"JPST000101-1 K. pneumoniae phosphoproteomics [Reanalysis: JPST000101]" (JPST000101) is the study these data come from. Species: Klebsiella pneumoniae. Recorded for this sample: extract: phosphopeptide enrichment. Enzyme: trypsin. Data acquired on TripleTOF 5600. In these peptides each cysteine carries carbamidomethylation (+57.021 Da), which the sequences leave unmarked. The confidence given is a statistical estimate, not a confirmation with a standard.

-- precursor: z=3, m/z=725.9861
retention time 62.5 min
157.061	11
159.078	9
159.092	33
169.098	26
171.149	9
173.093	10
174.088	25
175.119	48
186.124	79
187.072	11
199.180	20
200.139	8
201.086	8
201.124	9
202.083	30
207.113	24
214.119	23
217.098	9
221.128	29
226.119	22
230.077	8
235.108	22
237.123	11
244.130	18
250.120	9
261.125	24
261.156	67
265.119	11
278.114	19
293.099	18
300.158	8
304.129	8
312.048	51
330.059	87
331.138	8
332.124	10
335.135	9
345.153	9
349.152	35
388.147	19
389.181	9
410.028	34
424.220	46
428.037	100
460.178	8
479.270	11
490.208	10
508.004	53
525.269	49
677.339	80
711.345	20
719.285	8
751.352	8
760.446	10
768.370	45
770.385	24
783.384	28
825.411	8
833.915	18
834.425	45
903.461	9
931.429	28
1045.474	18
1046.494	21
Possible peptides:
#1 NSFSANDFTFNYGWTYNK | high, 99%
Mods: none; Molecular formula: C101H130N24O31; Theoretical neutral mass: 2174.9334 Da; Bond coverage: 9 of 17; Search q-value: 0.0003; Protein's organism: Klebsiella pneumoniae; Measured neutral mass: 2174.936 Da
Explained peaks:
157.061	11 "?"
159.078	9 "?"
159.092	33 "imm(W)"
169.098	26 "?"
171.149	9 "?"
173.093	10 "?"
174.088	25 "a2"
175.119	48 "?"
186.124	79 "?"
187.072	11 "?"
199.180	20 "?"
200.139	8 "?"
201.086	8 "?"
201.124	9 "?"
202.083	30 "b2"
207.113	24 "?"
214.119	23 "?"
217.098	9 "?"
221.128	29 "?"
226.119	22 "?"
230.077	8 "?"
235.108	22 "?"
237.123	11 "?"
244.130	18 "y2-NH3"
250.120	9 "?"
261.125	24 "?"
261.156	67 "y2"
265.119	11 "?"
278.114	19 "?"
293.099	18 "?"
300.158	8 "?"
304.129	8 "?"
312.048	51 "?"
330.059	87 "?"
331.138	8 "b3-H2O"
332.124	10 "b3-NH3"
335.135	9 "int. NYG"
345.153	9 "int. GWT"
349.152	35 "b3"
388.147	19 "int. SAND"
389.181	9 "?"
410.028	34 "?"
424.220	46 "y3"
428.037	100 "?"
460.178	8 "?"
479.270	11 "?"
490.208	10 "?"
508.004	53 "?"
525.269	49 "y4"
677.339	80 "?"
711.345	20 "y5"
719.285	8 "?"
751.352	8 "y6-NH3"
760.446	10 "?"
768.370	45 "y6"
770.385	24 "?"
783.384	28 "?"
825.411	8 "?"
833.915	18 "?"
834.425	45 "?"
903.461	9 "?"
931.429	28 "y7"
1045.474	18 "y8"
1046.494	21 "?"